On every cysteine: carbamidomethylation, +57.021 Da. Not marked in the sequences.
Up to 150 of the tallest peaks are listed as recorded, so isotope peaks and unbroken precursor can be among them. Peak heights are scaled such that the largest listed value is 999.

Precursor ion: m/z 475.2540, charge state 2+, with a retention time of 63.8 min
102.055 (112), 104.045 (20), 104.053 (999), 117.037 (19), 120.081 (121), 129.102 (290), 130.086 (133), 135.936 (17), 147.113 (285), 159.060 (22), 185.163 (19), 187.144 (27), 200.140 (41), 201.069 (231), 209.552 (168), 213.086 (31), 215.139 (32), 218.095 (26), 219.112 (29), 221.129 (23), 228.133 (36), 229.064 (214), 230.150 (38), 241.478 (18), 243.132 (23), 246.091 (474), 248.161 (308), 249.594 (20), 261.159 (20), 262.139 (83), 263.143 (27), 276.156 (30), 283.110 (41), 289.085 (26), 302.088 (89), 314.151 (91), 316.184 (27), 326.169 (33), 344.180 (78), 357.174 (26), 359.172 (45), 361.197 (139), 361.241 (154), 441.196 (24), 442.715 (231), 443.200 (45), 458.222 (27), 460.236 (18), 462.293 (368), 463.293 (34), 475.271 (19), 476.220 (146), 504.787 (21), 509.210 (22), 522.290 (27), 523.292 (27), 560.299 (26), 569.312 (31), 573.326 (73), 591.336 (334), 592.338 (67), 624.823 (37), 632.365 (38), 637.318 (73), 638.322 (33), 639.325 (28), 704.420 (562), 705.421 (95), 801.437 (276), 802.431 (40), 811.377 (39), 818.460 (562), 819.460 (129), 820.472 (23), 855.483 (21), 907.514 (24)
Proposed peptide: MNLETLTK [99%]
Mods: none
Molecular formula: C40H72N10O14S
Calculated monoisotopic mass: 948.4950 Da
Share of listed intensity explained: 72%
Cleavages seen: 7 of 7
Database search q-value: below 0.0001
Source protein: Thiol reductase thioredoxin (BSQ49_07955, A0A3Q8CDR0)
Position in protein: 7-14
Organism: Liquorilactobacillus hordei
Stretches of unproven order: none
Peak annotations:
m/z 102.055: imm(E)
m/z 104.053: imm(M)
m/z 129.102: y1-H2O
m/z 130.086: y1-NH3
m/z 147.113: y1
m/z 187.144: int TL-CO
m/z 200.140: int NL-CO
m/z 215.139: int TL
m/z 218.095: a2
m/z 228.133: int NL
m/z 229.064: b2-NH3
m/z 230.150: y2-H2O
m/z 243.132: int LE
m/z 246.091: b2
m/z 248.161: y2
m/z 316.184: int TLT
m/z 326.169: int LET-H2O
m/z 344.180: int LET
m/z 357.174: int NLE
m/z 359.172: b3
m/z 361.241: y3
m/z 458.222: int NLET
m/z 462.293: y4
m/z 463.293: y4 isotope
m/z 573.326: y5-H2O
m/z 591.336: y5
m/z 592.338: y5 isotope
m/z 704.420: y6
m/z 705.421: y6 isotope
m/z 801.437: y7-NH3
m/z 818.460: y7
m/z 819.460: y7 isotope

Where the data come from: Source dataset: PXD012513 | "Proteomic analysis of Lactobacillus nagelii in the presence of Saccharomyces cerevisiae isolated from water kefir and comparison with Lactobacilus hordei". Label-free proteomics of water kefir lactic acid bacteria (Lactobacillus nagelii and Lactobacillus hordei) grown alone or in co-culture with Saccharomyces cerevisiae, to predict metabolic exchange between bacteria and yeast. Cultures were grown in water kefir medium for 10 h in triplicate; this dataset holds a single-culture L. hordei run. The protein sample was treated with trypsin for digestion. Recorded with HCD fragmentation (instrument: Q Exactive HF).